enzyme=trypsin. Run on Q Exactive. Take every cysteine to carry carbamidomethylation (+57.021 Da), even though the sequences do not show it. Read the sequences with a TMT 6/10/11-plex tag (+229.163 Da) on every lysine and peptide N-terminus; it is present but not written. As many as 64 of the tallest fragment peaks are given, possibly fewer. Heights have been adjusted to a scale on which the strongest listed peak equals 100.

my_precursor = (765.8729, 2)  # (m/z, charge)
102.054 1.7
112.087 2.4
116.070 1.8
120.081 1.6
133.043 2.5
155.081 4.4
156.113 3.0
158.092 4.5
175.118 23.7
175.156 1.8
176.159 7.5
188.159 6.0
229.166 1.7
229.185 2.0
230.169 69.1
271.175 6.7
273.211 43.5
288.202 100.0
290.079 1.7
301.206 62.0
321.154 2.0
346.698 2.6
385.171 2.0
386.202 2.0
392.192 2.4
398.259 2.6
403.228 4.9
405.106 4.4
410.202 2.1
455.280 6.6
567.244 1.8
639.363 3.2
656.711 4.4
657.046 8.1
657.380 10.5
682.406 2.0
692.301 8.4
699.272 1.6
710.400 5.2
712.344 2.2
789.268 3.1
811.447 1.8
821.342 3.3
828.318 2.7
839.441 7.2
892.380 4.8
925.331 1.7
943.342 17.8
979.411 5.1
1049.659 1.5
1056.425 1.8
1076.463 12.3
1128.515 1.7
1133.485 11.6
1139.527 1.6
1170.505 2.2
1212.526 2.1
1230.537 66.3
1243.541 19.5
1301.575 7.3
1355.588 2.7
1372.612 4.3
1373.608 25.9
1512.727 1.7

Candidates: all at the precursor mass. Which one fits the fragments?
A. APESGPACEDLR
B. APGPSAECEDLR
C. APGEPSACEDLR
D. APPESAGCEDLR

Option B. Matches (b and y ions) = 12 for A, 19 for B, 14 for C and 12 for D.

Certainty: 99%
Assigned peaks: 102.054 imm E, 112.087 imm R-NH3, 133.043 imm C(cam), 155.081 internal PG, 158.092 y1-NH3, 175.118 y1, 230.169 cleaved tag, 271.175 y2-NH3, 273.211 a1, 288.202 y2, 290.079 internal EC, 301.206 b1, 385.171 internal PSAE, 386.202 y3-NH3, 398.259 b2, 403.228 y3, 405.106 internal CED, 410.202 internal PGPSA, 455.280 b3, 567.244 y10^2, 639.363 b5, 682.406 a6, 692.301 y5, 710.400 b6, 811.447 a7, 821.342 y6, 839.441 b7, 892.380 y7, 979.411 y8, 1076.463 y9, 1128.515 b9, 1133.485 y10, 1212.526 y11-H2O, 1230.537 y11, 1243.541 b10